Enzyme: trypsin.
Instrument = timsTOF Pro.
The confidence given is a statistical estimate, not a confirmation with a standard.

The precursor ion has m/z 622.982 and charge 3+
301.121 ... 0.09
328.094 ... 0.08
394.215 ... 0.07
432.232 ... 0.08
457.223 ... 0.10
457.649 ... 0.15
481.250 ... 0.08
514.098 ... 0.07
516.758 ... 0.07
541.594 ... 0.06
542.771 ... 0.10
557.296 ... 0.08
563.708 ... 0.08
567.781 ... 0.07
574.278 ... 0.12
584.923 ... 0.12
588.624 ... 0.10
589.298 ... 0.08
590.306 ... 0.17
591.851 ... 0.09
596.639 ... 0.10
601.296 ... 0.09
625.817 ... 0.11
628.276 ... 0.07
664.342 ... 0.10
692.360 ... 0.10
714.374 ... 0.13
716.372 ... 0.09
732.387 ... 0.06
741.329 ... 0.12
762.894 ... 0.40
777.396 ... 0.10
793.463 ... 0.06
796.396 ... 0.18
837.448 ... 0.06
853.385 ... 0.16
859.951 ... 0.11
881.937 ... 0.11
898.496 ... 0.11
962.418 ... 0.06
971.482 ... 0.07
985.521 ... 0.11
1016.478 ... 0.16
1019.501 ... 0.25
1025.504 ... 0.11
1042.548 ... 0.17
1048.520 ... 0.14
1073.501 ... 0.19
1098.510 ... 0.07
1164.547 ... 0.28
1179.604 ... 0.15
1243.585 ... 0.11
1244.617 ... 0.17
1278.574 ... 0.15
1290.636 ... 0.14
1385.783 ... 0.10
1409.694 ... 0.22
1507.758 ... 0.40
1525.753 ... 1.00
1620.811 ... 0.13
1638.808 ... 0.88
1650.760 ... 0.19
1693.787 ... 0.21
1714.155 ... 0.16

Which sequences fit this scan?
DINPFTHGSAIHTDITK (very strong, 99%)

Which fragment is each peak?
1638.808: y15
1507.758: y14-NH3
762.894: y14++
1409.694: y13-H2O
1042.548: y10
590.306: y11++
1179.604: y11
1620.811: y15-H2O
714.374: y6
898.496: y8
985.521: y9

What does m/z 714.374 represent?
The signal at m/z 714.374 is annotated y6: the last 6 residues (HTDITK), charge 1+.

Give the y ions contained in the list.
y6, y8, y9, y10, y11, y14 and y15.

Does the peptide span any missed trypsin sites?
No.